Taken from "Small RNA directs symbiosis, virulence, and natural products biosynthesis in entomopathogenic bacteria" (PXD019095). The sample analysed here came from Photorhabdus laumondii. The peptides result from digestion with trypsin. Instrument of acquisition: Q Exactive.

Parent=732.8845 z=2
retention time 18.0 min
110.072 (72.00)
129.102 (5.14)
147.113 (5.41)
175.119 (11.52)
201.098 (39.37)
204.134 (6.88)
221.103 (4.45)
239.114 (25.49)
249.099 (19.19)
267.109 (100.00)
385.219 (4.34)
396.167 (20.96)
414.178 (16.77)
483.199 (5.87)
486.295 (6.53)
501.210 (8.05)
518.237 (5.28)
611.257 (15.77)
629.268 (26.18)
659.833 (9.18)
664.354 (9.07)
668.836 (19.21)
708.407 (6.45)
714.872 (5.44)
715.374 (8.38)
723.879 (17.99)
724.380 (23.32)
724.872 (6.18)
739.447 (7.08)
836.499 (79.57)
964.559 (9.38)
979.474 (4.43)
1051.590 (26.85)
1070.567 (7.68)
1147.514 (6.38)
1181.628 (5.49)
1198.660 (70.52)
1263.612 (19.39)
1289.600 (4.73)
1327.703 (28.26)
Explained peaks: y1 (147.113); y4 (486.295); y6 (739.447); y7 (836.499); y8 (964.559); y9 (1051.590); y10 (1198.660); y11 (1327.703); y11++ (664.354); b2 (267.109); b3 (414.178); b4 (501.210); b5 (629.268); b8 (979.474); b11++ (659.833); y1-H2O (129.102); y10-NH3 (1181.628); b2-H2O (249.099); b3-H2O (396.167); b4-H2O (483.199); b5-H2O (611.257); a2 (239.114); precursor-H2O++ (723.879); imm H (110.072); precursor-H2O++ M+1 (724.380); precursor-H2O++ M+2 (724.872)
Match: HEFSQPPRPLEK
Certainty: 99%
Not ruled out: none in contention
Modified residues: none
Formula: C66H101N19O19
Theoretical neutral mass: 1463.7521 Da
Error: +1.6 ppm
Cleavages seen: 8 of 11
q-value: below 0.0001
Protein: Acryloyl-CoA reductase (GPY51_21870, A0A6L9JRD8)
Protein's organism: Photorhabdus laumondii
Measured neutral mass: 1463.754 Da
Order not fixed by the main ion series: P7-R8, P9-E11